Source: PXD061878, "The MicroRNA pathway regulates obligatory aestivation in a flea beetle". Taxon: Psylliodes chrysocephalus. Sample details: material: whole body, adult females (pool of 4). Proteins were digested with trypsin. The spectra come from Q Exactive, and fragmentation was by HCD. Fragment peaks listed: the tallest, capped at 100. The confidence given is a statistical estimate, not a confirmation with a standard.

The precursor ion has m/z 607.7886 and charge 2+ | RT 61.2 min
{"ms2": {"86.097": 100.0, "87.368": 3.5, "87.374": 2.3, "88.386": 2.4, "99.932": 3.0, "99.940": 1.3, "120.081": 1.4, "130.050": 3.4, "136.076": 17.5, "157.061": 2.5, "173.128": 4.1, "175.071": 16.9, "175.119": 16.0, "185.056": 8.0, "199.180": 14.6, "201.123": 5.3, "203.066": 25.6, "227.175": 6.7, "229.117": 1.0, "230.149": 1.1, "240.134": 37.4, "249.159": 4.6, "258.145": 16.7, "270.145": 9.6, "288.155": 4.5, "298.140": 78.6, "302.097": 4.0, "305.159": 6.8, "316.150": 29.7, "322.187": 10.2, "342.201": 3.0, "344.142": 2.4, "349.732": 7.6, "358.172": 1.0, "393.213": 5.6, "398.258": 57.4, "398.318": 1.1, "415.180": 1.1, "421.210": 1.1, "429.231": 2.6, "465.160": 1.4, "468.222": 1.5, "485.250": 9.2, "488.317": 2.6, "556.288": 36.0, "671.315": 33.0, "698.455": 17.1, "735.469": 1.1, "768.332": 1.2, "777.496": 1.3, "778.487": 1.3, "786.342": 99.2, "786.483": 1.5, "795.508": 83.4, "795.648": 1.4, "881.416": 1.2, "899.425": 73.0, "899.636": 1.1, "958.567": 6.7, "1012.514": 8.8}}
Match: DSLLDDAYFR [0.99]
PTMs: none | Elemental formula: C54H79N13O19 | Error: +0.9 ppm | Explained intensity: 69% | Bonds covered: 8 of 9 | Organism: Psylliodes chrysocephalus | Measured neutral mass: 1213.563 Da | Order not fixed by the main ion series: D1-S2
Identified fragments: 175.119 = y1, 322.187 = y2, 485.250 = y3, 556.288 = y4, 671.315 = y5, 786.342 = y6, 899.425 = y7, 1012.514 = y8, 203.066 = b2, 316.150 = b3, 429.231 = b4, 305.159 = y2-NH3, 468.222 = y3-NH3, 768.332 = y6-H2O, 881.416 = y7-H2O, 185.056 = b2-H2O, 298.140 = b3-H2O, 175.071 = a2, 288.155 = a3, 173.128 = int SL-CO, 199.180 = int LL-CO, 201.123 = int SL, 227.175 = int LL, 229.117 = int LD, 302.097 = int DDA, 342.201 = int LLD, 344.142 = int LDD, 415.180 = int LDDA, 465.160 = int DDAY, 86.097 = immonium L/I, 120.081 = immonium F, 136.076 = immonium Y
Another precursor seems to contribute: GSLYPPLSLIR (2+), giving 258.145 = b3, 421.210 = b4, 488.317 = y4, 698.455 = y6, 795.508 = y7, 958.567 = y8